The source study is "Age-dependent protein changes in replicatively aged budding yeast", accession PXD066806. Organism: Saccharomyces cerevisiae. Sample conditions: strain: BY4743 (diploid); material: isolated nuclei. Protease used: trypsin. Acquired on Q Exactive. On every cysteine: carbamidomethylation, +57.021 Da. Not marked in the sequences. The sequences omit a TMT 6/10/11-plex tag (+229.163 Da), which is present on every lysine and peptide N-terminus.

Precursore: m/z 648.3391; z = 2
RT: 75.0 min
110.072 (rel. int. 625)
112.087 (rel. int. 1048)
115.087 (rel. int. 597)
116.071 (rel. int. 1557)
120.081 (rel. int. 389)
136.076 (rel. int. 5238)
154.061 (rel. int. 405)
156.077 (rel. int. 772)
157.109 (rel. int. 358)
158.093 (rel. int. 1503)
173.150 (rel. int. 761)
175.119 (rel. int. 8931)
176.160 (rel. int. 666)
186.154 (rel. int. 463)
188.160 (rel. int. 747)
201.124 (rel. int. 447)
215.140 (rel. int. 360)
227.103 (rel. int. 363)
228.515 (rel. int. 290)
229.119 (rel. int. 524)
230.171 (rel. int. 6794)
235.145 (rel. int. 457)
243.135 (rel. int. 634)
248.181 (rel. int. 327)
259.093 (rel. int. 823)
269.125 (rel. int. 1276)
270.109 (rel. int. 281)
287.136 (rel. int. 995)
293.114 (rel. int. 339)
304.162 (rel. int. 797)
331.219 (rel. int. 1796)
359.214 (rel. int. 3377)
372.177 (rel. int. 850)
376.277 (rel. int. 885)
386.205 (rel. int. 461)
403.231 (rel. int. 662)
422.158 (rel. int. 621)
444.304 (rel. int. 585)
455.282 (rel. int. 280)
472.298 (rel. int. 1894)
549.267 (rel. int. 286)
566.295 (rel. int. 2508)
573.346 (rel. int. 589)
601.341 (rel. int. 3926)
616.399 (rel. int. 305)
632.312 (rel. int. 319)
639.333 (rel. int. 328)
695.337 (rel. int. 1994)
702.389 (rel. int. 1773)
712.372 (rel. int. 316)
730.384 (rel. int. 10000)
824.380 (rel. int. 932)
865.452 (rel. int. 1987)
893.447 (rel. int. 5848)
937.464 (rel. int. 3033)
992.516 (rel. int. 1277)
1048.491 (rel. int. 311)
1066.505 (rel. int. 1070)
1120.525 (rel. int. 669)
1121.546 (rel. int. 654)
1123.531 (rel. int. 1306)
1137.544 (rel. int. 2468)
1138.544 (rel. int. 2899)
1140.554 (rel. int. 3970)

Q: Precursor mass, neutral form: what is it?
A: 1294.664 Da, obtained as 2 × (m/z − 1.00728).

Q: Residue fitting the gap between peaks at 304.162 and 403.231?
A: The spacing of 99.069 matches valine (V), whose residue mass is 99.068.

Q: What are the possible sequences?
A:
  ELEEYVER	99%

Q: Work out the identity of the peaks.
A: y1 (175.12); y2 (304.16); y3 (403.23); y4 (566.30); y5 (695.34); y6 (824.38); y7 (937.46); b1 (359.21); b2 (472.30); b3 (601.34); b4 (730.38); b5 (893.45); b6 (992.52); y1-H2O (157.11); y1-NH3 (158.09); y2-NH3 (287.14); y3-NH3 (386.21); y4-NH3 (549.27); b4-H2O (712.37); a1 (331.22); a2 (444.30); a3 (573.35); a4 (702.39); a5 (865.45); parent-H2O²⁺ (639.33); int. VE-CO (201.12); int. LE-CO (215.14); int. VE (229.12); int. LE (243.14); int. EE (259.09); int. EY (293.11); int. LEE (372.18); int. EEY (422.16); imm. R-NH3 (112.09); imm. Y (136.08); intact tag (230.17)

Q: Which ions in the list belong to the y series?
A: y1, y2, y3, y4, y5, y6 and y7.